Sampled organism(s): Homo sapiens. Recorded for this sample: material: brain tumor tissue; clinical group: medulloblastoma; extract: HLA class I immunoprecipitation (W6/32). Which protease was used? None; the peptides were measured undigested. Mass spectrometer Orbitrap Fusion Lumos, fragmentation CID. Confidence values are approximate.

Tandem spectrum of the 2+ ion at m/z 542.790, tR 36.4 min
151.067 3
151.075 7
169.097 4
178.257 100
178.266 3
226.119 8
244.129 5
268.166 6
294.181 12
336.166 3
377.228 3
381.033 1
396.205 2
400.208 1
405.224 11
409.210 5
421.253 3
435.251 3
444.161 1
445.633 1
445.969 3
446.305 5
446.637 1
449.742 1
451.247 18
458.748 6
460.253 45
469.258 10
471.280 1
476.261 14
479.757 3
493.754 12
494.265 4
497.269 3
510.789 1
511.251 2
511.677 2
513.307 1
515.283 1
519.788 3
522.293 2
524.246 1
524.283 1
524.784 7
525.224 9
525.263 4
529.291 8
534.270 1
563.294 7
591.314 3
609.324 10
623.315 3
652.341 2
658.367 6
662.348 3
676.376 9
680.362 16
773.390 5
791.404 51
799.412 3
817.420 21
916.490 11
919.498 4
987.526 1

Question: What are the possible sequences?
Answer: PAVHASLDKF, confident

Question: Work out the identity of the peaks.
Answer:
169.097,b2
244.129,internal DK
268.166,b3
294.181,y2
377.228,a4
396.205,b8²⁺
400.208,y7-H2O²⁺
405.224,b4
409.210,y3
449.742,y8-H2O²⁺
451.247,b9-H2O²⁺
458.748,y8²⁺
460.253,b9²⁺
476.261,b5
494.265,y9²⁺
522.293,y4
563.294,b6
591.314,y5-H2O
609.324,y5
658.367,b7-H2O
662.348,y6-H2O
676.376,b7
680.362,y6
773.390,b8-H2O
791.404,b8
799.412,y7-H2O
817.420,y7
916.490,y8
919.498,b9
987.526,y9